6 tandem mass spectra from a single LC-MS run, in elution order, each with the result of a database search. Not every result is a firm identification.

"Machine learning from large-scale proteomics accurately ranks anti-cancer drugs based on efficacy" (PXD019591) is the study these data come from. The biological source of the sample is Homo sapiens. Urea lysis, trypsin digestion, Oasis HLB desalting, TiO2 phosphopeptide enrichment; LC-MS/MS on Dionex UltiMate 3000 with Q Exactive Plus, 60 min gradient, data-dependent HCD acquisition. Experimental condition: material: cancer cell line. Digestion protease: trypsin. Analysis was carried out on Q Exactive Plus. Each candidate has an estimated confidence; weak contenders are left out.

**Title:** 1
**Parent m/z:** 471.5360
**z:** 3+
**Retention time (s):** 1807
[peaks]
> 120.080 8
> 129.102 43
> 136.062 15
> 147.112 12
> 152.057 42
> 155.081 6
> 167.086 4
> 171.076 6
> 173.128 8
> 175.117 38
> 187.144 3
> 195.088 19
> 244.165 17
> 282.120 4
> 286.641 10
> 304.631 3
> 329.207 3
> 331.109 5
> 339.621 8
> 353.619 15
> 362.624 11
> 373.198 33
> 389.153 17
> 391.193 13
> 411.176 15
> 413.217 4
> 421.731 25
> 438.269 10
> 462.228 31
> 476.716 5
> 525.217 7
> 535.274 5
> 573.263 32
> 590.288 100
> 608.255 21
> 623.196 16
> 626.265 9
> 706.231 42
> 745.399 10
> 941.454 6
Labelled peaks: 175.117 (y1), 391.193 (y3), 462.228 (y4), 590.288 (y5), 195.088 (b2), 623.196 (b5), 362.624 (b6++), 573.263 (y5-NH3), 286.641 (y5-H2O++), 411.176 (b4-H3PO4), 525.217 (b5-H3PO4), 626.265 (b6-H3PO4), 706.231 (b6-H2O), 353.619 (b6-H2O++), 120.080 (imm F)
Top hit: HGS(ph)FNTVQASER
Confidence: very strong, 98%
From protein: Transcription factor E2F7 (E2F7, Q96AV8) | Measured neutral mass: 1411.586 Da | Stretches of unproven order: H1-G2, S3-N5, S10-E11

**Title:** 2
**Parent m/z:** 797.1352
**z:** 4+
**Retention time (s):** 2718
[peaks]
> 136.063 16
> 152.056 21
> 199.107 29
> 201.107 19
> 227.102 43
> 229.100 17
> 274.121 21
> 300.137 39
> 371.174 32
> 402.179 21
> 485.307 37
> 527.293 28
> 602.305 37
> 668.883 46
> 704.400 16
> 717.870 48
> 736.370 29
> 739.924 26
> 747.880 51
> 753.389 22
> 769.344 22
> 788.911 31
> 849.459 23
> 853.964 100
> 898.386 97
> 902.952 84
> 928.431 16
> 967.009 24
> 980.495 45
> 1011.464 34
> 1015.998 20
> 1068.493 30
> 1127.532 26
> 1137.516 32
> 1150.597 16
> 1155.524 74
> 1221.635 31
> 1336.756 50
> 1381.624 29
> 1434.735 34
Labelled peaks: 485.307 (y4), 1434.735 (y13), 717.870 (y13++), 753.389 (y14++), 788.911 (y15++), 902.952 (y17++), 602.305 (y17+++), 1015.998 (y19++), 769.344 (b7), 898.386 (b8), 1011.464 (b9), 1068.493 (b10), 1155.524 (b11), 1381.624 (b13), 1336.756 (y13-H3PO4), 668.883 (y13-H3PO4++), 704.400 (y14-H3PO4++), 739.924 (y15-H3PO4++), 853.964 (y17-H3PO4++), 967.009 (y19-H3PO4++), 1137.516 (b11-H2O), 1127.532 (a11), 199.107 (int PE-CO), 201.107 (int PM-CO), 227.102 (int PE), 229.100 (int PM), 274.121 (int MAA), 300.137 (int PMA), 371.174 (int PMAA)
Top hit: ARGPEEEEIGSPEPMAAPASASQKLS(ph)PLQK
Confidence: weak, 60%
Also possible: ARGPEEEEIGSPEPMAAPAS(ph)ASQKLSPLQK (very weak, 15%); ARGPEEEEIGSPEPMAAPASAS(ph)QKLSPLQK (very weak, 10%)
Same sequence; the site is what is uncertain.
From protein: Kinesin-like protein KIF22 (KIF22, Q14807) | Measured neutral mass: 3184.512 Da

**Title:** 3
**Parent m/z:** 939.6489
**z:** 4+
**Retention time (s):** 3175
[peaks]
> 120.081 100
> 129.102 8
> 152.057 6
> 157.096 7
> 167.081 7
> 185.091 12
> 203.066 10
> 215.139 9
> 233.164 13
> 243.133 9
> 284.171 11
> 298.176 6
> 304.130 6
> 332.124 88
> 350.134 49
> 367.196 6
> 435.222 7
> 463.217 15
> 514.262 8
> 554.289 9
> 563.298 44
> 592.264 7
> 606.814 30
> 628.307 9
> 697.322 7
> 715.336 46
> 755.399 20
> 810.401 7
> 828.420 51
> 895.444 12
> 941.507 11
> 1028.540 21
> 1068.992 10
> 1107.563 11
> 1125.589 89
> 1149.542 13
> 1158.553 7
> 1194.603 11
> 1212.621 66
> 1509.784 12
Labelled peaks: 284.171 (y2), 514.262 (y4), 628.307 (y5), 715.336 (y6), 828.420 (y7), 941.507 (y8), 1028.540 (y9), 1125.589 (y10), 563.298 (y10++), 1212.621 (y11), 606.814 (y11++), 1509.784 (y14), 755.399 (y14++), 203.066 (b2), 350.134 (b3), 463.217 (b4), 592.264 (b5), 129.102 (y1-H2O), 697.322 (y6-H2O), 554.289 (y10-H2O++), 1194.603 (y11-H2O), 1158.553 (y22-H3PO4++), 332.124 (b3-H2O), 435.222 (a4), 157.096 (int PS-CO), 167.081 (int PS-H2O), 185.091 (int PS), 215.139 (int IE-CO), 243.133 (int IE), 298.176 (int PSI), 120.081 (imm F)
Top hit: DSFIENSSSNC(cam)TS(ph)GSSKPNS(ph)PSISPSILSNTEHK
Confidence: very weak, 15%
Also possible: DSFIENSSSNC(cam)TSGSS(ph)KPNS(ph)PSISPSILSNTEHK (very weak, 15%); DSFIENSSSNC(cam)TSGS(ph)SKPNS(ph)PSISPSILSNTEHK (very weak, 15%); DSFIENSS(ph)SNC(cam)TSGSSKPNS(ph)PSISPSILSNTEHK (very weak, 10%); other (weak, 45%)
Same sequence; the site is what is uncertain.
Measured neutral mass: 3754.566 Da

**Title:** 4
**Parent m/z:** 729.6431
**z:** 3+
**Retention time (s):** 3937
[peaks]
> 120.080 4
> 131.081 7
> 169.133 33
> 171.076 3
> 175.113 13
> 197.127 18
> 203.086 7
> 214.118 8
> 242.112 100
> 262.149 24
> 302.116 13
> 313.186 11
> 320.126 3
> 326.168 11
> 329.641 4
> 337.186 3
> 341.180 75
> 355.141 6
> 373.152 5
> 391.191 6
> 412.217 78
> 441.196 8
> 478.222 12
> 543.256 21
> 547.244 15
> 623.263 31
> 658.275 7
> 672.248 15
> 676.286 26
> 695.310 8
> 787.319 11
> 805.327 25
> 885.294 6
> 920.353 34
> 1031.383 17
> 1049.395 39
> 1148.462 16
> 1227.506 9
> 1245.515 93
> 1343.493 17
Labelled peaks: 262.149 (y2), 391.191 (y3), 478.222 (y4), 1343.493 (y11), 672.248 (y11++), 242.112 (b2), 341.180 (b3), 412.217 (b4), 543.256 (b5), 547.244 (y5-H3PO4), 676.286 (y6-H3PO4), 805.327 (y7-H3PO4), 885.294 (y7-H2O), 920.353 (y8-H3PO4), 1049.395 (y9-H3PO4), 1148.462 (y10-H3PO4), 1245.515 (y11-H3PO4), 623.263 (y11-H3PO4++), 214.118 (a2), 313.186 (a3), 169.133 (int PV-CO), 197.127 (int PV), 203.086 (int AM), 302.116 (int MST-H2O), 320.126 (int MST), 326.168 (int PVE), 441.196 (int PVED)
Top hit: (ac)-AQVAMSTLPVEDEES(ph)SESR
Confidence: strong, 95%
From protein: General transcription factor II-I (GTF2I, P78347) | Measured neutral mass: 2185.907 Da | Stretches of unproven order: A1-Q2, S6-L8, P9-S15, S18-R19

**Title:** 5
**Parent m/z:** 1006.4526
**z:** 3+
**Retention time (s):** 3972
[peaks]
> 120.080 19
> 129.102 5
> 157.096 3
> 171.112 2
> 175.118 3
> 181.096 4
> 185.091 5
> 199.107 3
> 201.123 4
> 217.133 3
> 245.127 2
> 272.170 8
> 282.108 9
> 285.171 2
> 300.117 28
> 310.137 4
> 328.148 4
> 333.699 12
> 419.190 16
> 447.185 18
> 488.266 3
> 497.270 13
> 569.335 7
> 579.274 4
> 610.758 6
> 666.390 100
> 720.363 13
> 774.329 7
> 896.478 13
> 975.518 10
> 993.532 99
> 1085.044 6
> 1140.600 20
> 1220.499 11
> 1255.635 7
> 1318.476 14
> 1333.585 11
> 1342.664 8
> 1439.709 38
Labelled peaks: 175.118 (y1), 272.170 (y2), 569.335 (y5), 285.171 (y5++), 666.390 (y6), 333.699 (y6++), 896.478 (y8), 993.532 (y9), 497.270 (y9++), 1140.600 (y10), 1255.635 (y11), 1342.664 (y12), 1439.709 (y13), 720.363 (y13++), 579.274 (b5), 1318.476 (b11), 975.518 (y9-H2O), 488.266 (y9-H2O++), 1220.499 (b11-H3PO4), 610.758 (b11-H3PO4++), 1333.585 (b12-H3PO4), 157.096 (int PS-CO), 171.112 (int PT-CO), 181.096 (int PT-H2O), 185.091 (int PS), 199.107 (int PT), 201.123 (int SL), 217.133 (int FP-CO), 245.127 (int FP), 282.108 (int PSD-H2O), 300.117 (int PSD), 310.137 (int PTE-H2O), 328.148 (int PTE), 447.185 (int FPSD), 120.080 (imm F)
Top hit: KTSFDQDS(ph)DVDIFPSDFPTEPPSLPR
Confidence: strong, 90%
Also possible: KTS(ph)FDQDSDVDIFPSDFPTEPPSLPR (very weak, 5%)
Same sequence; the site is what is uncertain.
From protein: DNA topoisomerase 2-beta (TOP2B, Q02880) | Measured neutral mass: 3016.336 Da | Stretches of unproven order: K1-D5, Q6-D11, I12-F13, T19-E20, P22-L24

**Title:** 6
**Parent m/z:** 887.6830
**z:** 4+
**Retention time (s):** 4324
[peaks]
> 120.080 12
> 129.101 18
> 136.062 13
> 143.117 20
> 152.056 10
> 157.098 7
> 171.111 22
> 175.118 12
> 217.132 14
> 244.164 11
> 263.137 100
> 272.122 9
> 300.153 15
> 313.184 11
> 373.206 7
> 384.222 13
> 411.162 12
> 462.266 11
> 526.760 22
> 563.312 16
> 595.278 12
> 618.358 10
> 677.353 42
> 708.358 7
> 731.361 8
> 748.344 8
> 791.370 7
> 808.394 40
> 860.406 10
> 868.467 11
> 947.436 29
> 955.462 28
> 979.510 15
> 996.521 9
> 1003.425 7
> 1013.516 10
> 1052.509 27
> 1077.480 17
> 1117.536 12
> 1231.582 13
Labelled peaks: 244.164 (y2), 411.162 (y3), 595.278 (y5), 708.358 (y6), 171.111 (b2), 300.153 (b3), 955.462 (b9), 129.101 (y1-H2O), 313.184 (y3-H3PO4), 157.098 (y3-H3PO4++), 384.222 (y4-H3PO4), 868.467 (y8-H3PO4), 996.521 (y9-H3PO4), 1077.480 (y9-NH3), 1231.582 (y21-H2O++), 143.117 (a2)
Top hit: AVELGDELQIDAIDDQKC(cam)DILVQEELLAS(ph)PK
Confidence: strong, 90%
From protein: Chromosome alignment-maintaining phosphoprotein 1 (CHAMP1, Q96JM3) | Measured neutral mass: 3546.703 Da | Stretches of unproven order: A1-V2, L4-Q9, I10-E25, L27-A28, P30-K31